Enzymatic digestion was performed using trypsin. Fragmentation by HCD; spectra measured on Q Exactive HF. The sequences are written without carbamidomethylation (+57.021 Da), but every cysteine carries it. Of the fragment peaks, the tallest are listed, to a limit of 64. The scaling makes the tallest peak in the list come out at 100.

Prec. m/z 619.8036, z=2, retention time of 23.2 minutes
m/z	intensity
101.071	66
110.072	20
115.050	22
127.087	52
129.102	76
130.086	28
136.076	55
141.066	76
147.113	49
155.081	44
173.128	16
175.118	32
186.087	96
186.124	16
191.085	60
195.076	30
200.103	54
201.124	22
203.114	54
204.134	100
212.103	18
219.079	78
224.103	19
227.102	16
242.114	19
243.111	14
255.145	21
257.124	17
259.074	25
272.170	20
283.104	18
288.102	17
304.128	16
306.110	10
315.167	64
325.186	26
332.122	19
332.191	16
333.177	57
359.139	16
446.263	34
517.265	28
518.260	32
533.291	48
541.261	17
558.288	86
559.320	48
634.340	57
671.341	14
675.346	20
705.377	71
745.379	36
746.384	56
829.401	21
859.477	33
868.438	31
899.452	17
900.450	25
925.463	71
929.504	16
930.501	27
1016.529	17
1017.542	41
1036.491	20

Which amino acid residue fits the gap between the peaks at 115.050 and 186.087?
The difference is 71.037, which corresponds to alanine (A), residue mass 71.037.

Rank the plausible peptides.
#1 GGAQGYATSLEGK: 0.99

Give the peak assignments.
147.113,y_1
204.134,y_2
333.177,y_3
446.263,y_4
533.291,y_5
634.340,y_6
705.377,y_7
868.438,y_8
925.463,y_9
115.050,b_2
186.087,b_3
129.102,y_1-H2O
130.086,y_1-NH3
186.124,y_2-H2O
315.167,y_3-H2O
1036.491,y_10-NH3
518.260,y_10-H2O^2
257.124,int(GAQ)
101.071,immonium Q
136.076,immonium Y

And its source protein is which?
50S ribosomal protein L10 (PTTT1_LOCUS21733, A0A8J9X294), residues 2 to 14.

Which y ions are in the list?
y1, y2, y3, y4, y5, y6, y7, y8 and y9.